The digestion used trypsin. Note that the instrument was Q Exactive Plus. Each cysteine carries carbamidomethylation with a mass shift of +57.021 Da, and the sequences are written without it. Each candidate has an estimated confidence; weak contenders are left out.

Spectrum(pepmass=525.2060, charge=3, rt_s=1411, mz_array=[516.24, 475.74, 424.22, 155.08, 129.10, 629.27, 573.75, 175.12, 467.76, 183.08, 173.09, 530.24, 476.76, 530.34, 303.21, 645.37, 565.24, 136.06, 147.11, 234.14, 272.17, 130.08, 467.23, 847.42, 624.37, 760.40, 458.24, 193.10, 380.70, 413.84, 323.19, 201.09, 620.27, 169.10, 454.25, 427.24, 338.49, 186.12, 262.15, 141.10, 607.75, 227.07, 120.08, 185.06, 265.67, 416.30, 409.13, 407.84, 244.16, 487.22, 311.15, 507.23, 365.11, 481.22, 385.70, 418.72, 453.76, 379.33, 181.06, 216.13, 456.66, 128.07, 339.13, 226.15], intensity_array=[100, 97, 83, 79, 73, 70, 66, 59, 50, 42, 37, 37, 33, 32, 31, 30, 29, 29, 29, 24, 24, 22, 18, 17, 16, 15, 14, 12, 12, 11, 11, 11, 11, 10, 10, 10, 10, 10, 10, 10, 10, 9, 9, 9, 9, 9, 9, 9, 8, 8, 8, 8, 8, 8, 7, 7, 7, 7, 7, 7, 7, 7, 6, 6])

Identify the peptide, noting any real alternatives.
EAEDS[+79.9663]DSDDNIKR
Confidence: 99%
Other contenders: -

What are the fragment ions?
175.12  y(1)+
303.21  y(2)+
416.30  y(3)+
530.34  y(4)+
265.67  y(4)++
645.37  y(5)+
323.19  y(5)++
760.40  y(6)+
380.70  y(6)++
847.42  y(7)+
424.22  y(7)++
201.09  b(2)+
516.24  y(9)-H3PO4++
573.75  y(10)-H3PO4++
183.08  b(2)-H2O+
173.09  a(2)+

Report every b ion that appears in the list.
b2.

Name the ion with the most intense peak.
m/z 516.24: y(9)-H3PO4++, the last 9 residues (SDSDDNIKR), charge 2+ after loss of phosphoric acid.

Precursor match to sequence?
Theory gives m/z 525.2053; the error is then +1.3 ppm.

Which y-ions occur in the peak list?
y1, y2, y3, y4, y5, y6 and y7.